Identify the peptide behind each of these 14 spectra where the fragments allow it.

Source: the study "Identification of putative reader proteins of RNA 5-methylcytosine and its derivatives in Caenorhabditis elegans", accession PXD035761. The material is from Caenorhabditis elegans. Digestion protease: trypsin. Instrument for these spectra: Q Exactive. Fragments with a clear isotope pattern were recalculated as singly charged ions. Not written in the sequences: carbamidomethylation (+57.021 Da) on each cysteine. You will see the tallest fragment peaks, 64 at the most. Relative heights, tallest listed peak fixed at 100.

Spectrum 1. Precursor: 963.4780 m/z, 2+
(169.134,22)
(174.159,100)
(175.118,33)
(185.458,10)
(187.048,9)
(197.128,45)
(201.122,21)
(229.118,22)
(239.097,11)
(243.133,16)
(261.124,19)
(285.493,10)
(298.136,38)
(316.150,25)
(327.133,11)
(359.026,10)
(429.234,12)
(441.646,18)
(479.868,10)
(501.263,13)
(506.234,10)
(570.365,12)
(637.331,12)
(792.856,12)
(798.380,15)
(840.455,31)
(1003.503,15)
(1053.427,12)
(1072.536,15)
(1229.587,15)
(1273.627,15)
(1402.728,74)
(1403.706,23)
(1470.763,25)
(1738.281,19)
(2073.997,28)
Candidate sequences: unassigned

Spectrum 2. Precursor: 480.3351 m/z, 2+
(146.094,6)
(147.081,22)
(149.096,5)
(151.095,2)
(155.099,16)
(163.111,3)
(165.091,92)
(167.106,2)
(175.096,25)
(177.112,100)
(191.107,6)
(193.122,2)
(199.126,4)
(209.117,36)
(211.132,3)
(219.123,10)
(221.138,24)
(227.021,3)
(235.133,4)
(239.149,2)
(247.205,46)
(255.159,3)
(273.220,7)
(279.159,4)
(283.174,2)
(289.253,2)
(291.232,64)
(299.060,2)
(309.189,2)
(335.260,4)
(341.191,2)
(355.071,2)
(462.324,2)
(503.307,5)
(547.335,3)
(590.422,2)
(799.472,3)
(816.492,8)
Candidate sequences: not identified

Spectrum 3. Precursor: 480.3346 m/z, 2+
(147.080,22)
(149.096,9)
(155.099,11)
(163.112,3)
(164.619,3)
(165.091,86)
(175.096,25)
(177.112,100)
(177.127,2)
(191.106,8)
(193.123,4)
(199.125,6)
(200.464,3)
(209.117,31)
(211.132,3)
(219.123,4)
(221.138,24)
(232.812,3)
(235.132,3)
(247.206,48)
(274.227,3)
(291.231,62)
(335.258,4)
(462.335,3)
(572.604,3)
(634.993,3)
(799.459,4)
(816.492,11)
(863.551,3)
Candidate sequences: not identified

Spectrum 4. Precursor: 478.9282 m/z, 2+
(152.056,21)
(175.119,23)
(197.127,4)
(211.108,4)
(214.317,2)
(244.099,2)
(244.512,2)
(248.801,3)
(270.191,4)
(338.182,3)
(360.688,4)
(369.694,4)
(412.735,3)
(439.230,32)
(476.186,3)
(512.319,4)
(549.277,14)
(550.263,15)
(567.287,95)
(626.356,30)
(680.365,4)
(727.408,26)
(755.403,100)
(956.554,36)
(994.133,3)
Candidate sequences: no reliable match

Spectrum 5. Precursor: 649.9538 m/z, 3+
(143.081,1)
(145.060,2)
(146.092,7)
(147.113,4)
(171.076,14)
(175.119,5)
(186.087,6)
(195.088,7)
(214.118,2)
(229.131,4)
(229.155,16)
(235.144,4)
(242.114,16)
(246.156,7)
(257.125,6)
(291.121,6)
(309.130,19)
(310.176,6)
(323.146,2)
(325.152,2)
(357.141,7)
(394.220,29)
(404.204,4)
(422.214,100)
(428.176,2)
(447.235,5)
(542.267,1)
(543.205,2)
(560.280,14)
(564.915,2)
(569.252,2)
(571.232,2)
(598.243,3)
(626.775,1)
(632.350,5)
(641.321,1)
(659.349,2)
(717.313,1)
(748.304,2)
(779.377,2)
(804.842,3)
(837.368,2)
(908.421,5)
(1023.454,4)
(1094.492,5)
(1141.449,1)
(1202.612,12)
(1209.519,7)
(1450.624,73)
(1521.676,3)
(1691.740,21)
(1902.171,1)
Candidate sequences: no confident match

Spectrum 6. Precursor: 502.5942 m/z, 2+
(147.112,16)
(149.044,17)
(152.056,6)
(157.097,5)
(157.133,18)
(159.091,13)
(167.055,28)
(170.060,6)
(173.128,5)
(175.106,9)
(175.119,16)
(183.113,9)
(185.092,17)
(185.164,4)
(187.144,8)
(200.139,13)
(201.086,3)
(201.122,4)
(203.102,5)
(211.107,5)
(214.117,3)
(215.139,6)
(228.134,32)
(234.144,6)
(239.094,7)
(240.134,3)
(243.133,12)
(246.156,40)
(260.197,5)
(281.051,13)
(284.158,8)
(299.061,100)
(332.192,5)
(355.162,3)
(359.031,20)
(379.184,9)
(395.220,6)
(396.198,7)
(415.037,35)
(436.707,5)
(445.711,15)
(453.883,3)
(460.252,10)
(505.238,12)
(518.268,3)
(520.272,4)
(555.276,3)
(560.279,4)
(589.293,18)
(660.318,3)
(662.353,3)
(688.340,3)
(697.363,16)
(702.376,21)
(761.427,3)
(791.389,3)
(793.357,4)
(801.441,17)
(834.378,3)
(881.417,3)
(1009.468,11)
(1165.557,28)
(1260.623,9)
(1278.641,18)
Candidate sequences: no peptide assigned

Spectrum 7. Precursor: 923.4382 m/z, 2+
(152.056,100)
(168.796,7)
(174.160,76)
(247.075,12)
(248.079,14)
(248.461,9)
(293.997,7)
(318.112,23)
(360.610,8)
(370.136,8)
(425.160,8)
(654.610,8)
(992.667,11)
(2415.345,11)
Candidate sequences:
* DMADQLVSGGYDKVGYK 60%
Assignments: 247.08 is b2, 318.11 is b3

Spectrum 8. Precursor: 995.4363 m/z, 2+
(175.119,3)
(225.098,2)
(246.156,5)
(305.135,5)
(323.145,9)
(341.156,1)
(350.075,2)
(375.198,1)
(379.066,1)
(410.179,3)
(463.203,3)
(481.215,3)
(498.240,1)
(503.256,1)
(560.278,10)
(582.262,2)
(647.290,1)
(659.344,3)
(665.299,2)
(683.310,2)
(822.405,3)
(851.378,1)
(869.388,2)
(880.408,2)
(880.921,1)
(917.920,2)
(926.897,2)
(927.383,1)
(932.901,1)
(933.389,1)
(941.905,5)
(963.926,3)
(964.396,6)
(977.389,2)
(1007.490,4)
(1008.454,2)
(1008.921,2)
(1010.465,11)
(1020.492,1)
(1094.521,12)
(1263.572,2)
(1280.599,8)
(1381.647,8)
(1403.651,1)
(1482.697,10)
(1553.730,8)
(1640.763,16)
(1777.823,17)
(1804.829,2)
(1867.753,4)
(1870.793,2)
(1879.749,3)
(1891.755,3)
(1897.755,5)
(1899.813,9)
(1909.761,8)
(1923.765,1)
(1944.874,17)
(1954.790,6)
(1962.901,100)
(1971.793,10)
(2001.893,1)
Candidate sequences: no confident match

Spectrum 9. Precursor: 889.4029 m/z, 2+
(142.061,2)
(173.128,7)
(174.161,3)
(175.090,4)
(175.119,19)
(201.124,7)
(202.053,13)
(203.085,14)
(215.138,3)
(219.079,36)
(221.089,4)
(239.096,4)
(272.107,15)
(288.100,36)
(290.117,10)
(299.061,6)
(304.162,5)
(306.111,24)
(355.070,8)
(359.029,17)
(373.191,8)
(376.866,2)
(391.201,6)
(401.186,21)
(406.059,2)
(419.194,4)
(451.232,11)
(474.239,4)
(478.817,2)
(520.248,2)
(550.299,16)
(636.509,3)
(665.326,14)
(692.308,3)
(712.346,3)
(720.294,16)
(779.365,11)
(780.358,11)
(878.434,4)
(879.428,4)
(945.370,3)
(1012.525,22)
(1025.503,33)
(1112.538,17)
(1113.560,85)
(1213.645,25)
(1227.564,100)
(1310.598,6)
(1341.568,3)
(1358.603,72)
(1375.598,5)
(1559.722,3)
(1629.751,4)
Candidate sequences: no confident match

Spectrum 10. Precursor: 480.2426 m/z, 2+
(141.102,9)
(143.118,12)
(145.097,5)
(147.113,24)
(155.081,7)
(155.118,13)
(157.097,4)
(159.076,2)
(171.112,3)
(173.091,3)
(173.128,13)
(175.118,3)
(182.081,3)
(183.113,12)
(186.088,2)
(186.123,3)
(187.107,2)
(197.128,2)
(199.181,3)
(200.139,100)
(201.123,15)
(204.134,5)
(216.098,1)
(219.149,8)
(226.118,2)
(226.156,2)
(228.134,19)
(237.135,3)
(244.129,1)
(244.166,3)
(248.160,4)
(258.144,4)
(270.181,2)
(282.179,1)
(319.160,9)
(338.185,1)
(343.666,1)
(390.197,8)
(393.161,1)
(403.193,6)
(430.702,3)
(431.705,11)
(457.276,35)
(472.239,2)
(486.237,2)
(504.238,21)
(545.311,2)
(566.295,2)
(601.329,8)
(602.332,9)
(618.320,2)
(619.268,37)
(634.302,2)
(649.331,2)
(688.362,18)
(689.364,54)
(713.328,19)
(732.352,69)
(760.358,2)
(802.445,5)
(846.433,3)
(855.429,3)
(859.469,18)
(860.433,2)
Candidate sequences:
* LNVENDAGK 60%
Assignments: 147.11 is y1, 204.13 is y2, 390.20 is y4, 504.24 is y5, 732.35 is y7, 228.13 is b2, 186.12 is y2-H2O, 187.11 is y2-NH3, 258.14 is y3-NH3, 200.14 is a2

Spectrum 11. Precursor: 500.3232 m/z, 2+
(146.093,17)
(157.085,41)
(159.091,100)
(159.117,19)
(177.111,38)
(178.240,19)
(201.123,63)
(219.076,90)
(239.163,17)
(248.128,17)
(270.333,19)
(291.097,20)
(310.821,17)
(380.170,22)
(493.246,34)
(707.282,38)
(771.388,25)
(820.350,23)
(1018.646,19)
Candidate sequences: none found

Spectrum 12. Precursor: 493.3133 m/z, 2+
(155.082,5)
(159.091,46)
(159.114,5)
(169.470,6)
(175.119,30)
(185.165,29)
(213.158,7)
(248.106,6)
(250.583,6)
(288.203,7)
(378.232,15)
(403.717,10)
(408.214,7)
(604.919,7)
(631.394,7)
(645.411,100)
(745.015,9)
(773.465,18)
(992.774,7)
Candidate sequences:
* VLQPFLLR 75%
Assignments: 175.12 is y1, 288.20 is y2, 645.41 is y5, 773.47 is y6, 213.16 is b2, 185.17 is a2

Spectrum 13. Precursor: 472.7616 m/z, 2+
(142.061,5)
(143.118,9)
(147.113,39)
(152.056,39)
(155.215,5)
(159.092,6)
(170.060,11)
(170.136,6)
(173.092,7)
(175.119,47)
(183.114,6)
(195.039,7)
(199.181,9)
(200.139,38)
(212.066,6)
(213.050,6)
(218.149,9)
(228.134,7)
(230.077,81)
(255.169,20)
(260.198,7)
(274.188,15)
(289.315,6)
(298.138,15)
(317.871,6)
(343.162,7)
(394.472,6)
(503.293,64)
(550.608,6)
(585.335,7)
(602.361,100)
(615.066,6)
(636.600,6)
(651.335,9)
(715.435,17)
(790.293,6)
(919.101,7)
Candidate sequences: no confident match

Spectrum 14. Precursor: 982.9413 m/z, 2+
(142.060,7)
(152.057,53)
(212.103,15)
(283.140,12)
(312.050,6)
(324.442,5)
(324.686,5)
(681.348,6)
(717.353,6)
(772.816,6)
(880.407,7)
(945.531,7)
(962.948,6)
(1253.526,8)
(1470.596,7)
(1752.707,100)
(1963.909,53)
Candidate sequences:
* IVPNAGCDEEYDEALNR 85%
Share of listed intensity explained: 50%
Assignments: 717.35 is y6, 880.41 is y7, 1253.53 is y10, 1470.60 is y12, 1752.71 is y15, 212.10 is int PN, 283.14 is int PNA